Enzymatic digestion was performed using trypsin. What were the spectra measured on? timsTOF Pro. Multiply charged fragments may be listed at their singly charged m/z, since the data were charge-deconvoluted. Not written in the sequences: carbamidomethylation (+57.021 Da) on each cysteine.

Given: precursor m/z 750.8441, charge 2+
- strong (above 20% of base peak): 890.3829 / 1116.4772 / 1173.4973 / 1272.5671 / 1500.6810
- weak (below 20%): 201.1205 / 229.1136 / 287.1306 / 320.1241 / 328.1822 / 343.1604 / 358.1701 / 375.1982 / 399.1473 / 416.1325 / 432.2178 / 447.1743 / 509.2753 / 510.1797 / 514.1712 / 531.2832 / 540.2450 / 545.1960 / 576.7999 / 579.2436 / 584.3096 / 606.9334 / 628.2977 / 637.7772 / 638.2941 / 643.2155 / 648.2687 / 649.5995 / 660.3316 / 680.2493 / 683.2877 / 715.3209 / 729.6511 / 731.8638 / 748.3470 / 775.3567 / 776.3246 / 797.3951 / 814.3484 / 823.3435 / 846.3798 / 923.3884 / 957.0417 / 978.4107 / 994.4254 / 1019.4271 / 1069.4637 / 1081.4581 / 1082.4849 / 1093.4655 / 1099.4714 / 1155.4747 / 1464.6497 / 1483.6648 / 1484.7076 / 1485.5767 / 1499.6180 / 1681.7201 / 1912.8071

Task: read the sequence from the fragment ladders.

Precursor at m/z 750.8441 and 2+, hence neutral mass 1499.674 Da.

y ions, from the C-terminus, starting at water plus a proton (19.018):
y? 375.1982: +356.1804 = a gap (residues unknown)
y? 432.2178: +57.0196 = G
y? 531.2832: +99.0654 = V
y? 660.3316: +129.0484 = E
y? 775.3567: +115.0251 = D
y? 890.3829: +115.0262 = D
y? 1019.4271: +129.0442 = E
y? 1116.4772: +97.0501 = P
y? 1173.4973: +57.0201 = G
y? 1272.5671: +99.0698 = V
Spacing between the final y ion and MH+: 228.11 = a gap that fits D + L/I, or E + V (order open)

The b series goes from the N-terminus, and its starting value is a proton (1.007):
b? 328.1822: +327.1749 = a gap (residues unknown)
b? 1069.4637: +741.2815 = a gap (residues unknown)

From these steps alone: [228.11]VGPEDDEVG[356.1804].

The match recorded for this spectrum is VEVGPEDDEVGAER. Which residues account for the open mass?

228.11 Da is VE, whose residues add up to 228.111.
356.1804 Da is AER, whose residues add up to 356.181.
The peptide's calculated mass is 1499.674 Da.

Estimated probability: 0.99
Fragment ions:
m/z 201.1205: a2
m/z 287.1306: y2-NH3
m/z 328.1822: b3
m/z 358.1701: y3-NH3
m/z 375.1982: y3
m/z 399.1473: int GPED
m/z 432.2178: y4
m/z 531.2832: y5
m/z 660.3316: y6
m/z 775.3567: y7
m/z 823.3435: b8-H2O
m/z 890.3829: y8
m/z 1019.4271: y9
m/z 1069.4637: b10
m/z 1116.4772: y10
m/z 1173.4973: y11
m/z 1272.5671: y12
m/z 1500.6810: precursor